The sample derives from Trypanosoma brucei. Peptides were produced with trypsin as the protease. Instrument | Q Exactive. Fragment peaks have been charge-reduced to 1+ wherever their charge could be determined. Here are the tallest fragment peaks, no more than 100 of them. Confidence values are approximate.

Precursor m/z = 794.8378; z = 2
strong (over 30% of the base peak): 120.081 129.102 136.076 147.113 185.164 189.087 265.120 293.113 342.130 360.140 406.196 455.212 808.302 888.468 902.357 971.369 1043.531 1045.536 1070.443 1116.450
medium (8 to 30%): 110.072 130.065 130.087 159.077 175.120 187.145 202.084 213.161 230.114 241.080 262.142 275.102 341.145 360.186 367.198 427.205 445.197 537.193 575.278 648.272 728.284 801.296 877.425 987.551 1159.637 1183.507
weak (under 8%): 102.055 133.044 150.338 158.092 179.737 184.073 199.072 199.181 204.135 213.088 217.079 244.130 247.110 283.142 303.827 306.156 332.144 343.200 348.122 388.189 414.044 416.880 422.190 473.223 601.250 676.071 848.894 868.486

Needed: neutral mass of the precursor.
First m/z − 1.00728, then × 2: 1587.661 Da.

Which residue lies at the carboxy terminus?
Lysine (K)

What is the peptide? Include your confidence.
[Acetyl]-TDTIDVTTYC[Carbamidomethyl]DDK 99%

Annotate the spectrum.
147.113: y1+, 262.142: y2+, 537.193: y4+, 801.296: y6+, 902.357: y7+, 1116.450: y9+, 360.140: b3+, 473.223: b4+, 129.102: y1-H2O+, 130.087: y1-NH3+, 244.130: y2-H2O+, 241.080: b2-H2O+, 342.130: b3-H2O+, 455.212: b4-H2O+, 332.144: a3+, 133.044: imm. C(cam), 136.076: imm. Y